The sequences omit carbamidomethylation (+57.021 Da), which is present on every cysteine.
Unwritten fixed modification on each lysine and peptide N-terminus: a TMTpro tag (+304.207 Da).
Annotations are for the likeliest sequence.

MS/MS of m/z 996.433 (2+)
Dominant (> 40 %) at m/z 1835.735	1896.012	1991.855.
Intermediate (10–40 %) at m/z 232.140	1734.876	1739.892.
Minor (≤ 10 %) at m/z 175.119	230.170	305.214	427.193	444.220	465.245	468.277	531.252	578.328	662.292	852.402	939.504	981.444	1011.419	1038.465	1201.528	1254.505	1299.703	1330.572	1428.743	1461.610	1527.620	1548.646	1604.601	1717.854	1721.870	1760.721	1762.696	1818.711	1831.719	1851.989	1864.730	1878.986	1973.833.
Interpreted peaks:
* 1991.855 = precursor
* 232.140 = y2
* 1011.419 = y9
* 465.245 = b1
* 662.292 = y6
* 981.444 = b5
* 175.119 = y1
* 1330.572 = b8
* 1527.620 = y13
* 1760.721 = b12
* 444.220 = y4
* 305.214 = intact tag
* 427.193 = y4-NH3
* 531.252 = y5
* 1038.465 = b6
* 1201.528 = b7
* 578.328 = b2
* 1254.505 = y11
* 1548.646 = b10
* 1461.610 = b9
* 852.402 = b4
First choice: CLCNEGYEMSPDGR (prob. 99%)
Modifications: only the fixed ones; Theoretical neutral mass: 1990.8508 Da; Explained intensity: 41%; Backbone bonds with an ion: 12 of 13; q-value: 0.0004; From protein: Fibrillin-1 (LOC103048648, A0A9F2WEZ4); Protein's organism: Python bivittatus; Residues whose order the peaks leave open: P11-D12

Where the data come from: This one is from Python bivittatus. Recorded for this sample: material: heart ventricle tissue; mixed: pooled feeding timepoints (TMT multiplex). The digestion used trypsin. MS instrument: Q Exactive HF-X. Charge deconvolution was applied to those fragments whose charge was readable.